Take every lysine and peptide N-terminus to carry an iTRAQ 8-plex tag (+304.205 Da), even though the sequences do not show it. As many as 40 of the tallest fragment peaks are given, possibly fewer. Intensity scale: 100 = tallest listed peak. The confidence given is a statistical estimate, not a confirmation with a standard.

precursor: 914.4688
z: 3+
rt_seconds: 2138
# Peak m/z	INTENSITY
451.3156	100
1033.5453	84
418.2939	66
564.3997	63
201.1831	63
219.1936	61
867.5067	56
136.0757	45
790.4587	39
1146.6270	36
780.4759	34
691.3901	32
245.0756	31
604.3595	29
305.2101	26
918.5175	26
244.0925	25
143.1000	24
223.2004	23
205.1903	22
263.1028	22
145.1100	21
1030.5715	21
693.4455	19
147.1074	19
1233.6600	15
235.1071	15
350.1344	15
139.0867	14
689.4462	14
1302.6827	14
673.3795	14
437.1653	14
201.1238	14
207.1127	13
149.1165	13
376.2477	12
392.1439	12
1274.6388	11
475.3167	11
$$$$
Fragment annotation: immonium Y = 136.0757, int. LS = 201.1238, int. SF-CO = 207.1127, int. SF = 235.1071, int. QD = 244.0925, int. DE = 245.0756, int. FD = 263.1028, tag ion = 305.2101, int. SFD = 350.1344, int. FDE = 392.1439, b1 = 418.2939, int. SSFD = 437.1653, y1 = 451.3156, b2 = 475.3167, y2 = 564.3997, b3 = 604.3595, b4-H2O = 673.3795, b4 = 691.3901, y3 = 693.4455, y4 = 780.4759, b5 = 790.4587, y5 = 867.5067, b6 = 918.5175, y6 = 1030.5715, b7 = 1033.5453, b8 = 1146.6270, b9 = 1233.6600, y8 = 1274.6388, b10-H2O = 1302.6827
Best match: LGESVQDLSSFDEYSSELK, 99%
Chemical formula: C106[13C]14H189N27[15N]2O43; Theoretical neutral mass: 2740.3904 Da; Mass error: -2.1 ppm; Intensity explained: 76%; Observed mass: 2740.385 Da

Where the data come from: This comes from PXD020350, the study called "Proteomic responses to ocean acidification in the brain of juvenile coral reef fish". Sample species: Acanthochromis polyacanthus. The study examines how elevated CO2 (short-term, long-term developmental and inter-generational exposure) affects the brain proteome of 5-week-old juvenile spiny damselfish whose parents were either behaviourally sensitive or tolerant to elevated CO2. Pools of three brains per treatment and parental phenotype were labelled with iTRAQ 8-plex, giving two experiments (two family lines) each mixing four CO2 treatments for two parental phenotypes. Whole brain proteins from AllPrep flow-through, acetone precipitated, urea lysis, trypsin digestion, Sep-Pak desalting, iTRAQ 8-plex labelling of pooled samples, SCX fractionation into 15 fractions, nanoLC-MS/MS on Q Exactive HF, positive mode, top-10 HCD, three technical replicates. Sample details: material: whole brain; time: juvenile, 5 weeks old; extract: protein, tryptic peptides, SCX fractionated; mixed channels: control and elevated CO2 (short-term, long-term, inter-generational) for sensitive and tolerant parental phenotypes. Digest: trypsin. The peptides were measured on Q Exactive HF.